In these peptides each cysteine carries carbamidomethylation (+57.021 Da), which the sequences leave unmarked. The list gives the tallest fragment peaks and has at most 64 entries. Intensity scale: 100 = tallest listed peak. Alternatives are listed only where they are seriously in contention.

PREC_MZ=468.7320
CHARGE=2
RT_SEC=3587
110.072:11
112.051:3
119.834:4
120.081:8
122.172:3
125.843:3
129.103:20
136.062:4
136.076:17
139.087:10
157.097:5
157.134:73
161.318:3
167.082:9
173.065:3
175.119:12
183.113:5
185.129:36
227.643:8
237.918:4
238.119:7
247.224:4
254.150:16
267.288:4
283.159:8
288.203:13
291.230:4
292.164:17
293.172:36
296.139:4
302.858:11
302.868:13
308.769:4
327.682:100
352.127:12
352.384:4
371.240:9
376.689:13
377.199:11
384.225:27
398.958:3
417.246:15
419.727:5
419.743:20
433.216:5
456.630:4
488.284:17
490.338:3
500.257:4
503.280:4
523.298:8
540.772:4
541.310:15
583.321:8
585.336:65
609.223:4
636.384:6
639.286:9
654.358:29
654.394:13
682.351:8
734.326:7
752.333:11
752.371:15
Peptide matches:
  ALS[+79.9663]PAELR, probability 0.99
PTMs: phosphorylation on S3
Chemical formula: C37H66N11O15P
Calculated mass: 935.4477 Da
Bond coverage: 7 of 7
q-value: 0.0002
Protein: Protein scribble homolog (SCRIB, Q14160)
Location: 1484-1491
Neutral mass: 935.449 Da
Peak assignments: 157.134 -> a2, 175.119 -> y1, 185.129 -> b2, 254.150 -> b3-H3PO4, 288.203 -> y2, 293.172 -> y5^2, 327.682 -> y6-H3PO4^2, 352.127 -> b3, 384.225 -> y7-H3PO4^2, 417.246 -> y3, 419.743 -> p-H3PO4^2, 433.216 -> y7^2, 488.284 -> y4, 585.336 -> y5, 654.358 -> y6-H3PO4, 734.326 -> y6-H2O, 752.333 -> y6

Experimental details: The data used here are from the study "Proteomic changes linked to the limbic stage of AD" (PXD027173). This sample is of Homo sapiens origin. Experimental condition: material: brain tissue, entorhinal cortex; clinical group: Alzheimer's disease (Braak stage III-IV); extract: Fe(III)-IMAC phosphopeptide enrichment. Enzyme: trypsin. Precursors were fragmented using HCD; instrument: Q Exactive HF.